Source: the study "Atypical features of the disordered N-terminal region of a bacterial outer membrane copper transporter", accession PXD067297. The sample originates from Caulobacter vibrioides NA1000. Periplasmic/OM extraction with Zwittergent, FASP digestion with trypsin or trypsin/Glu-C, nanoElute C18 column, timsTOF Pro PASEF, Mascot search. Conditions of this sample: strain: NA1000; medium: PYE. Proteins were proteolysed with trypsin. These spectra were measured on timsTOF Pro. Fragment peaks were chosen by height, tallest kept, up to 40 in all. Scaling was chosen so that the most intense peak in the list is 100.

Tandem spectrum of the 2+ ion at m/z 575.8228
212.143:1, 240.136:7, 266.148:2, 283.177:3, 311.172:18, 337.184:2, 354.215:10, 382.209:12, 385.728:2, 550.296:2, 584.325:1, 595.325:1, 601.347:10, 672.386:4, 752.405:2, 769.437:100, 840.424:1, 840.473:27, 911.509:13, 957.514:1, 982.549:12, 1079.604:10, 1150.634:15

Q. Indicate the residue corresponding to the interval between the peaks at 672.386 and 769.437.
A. The difference is 97.051, which corresponds to proline (P), residue mass 97.053.

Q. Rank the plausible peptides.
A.
1. APAAAPAPVMVR	firm

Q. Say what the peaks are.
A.
601.347 → y5+
672.386 → y6+ +A
769.437 → y7+ +P
840.473 → y8+ +A
911.509 → y9+ +A
982.549 → y10+ +A
1079.604 → y11+ +P
240.136 → b3+ +APA
311.172 → b4+ +A
382.209 → b5+ +A
550.296 → b7+ +PA
584.325 → y5-NH3+
752.405 → y7-NH3+
212.143 → a3+
283.177 → a4+
354.215 → a5+
1150.634 → parent+
266.148 → int(PAP)
337.184 → int(APAP)
595.325 → int(PAPVMV)

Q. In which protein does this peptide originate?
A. Outer membrane pilus secretion channel CpaC (cpaC, A0A0H3CC36), residues 58 to 69.

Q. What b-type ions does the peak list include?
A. b3, b4, b5 and b7.

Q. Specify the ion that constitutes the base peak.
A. The signal at m/z 769.437 corresponds to y7+, namely the last 7 residues (PAPVMVR), charge 1+.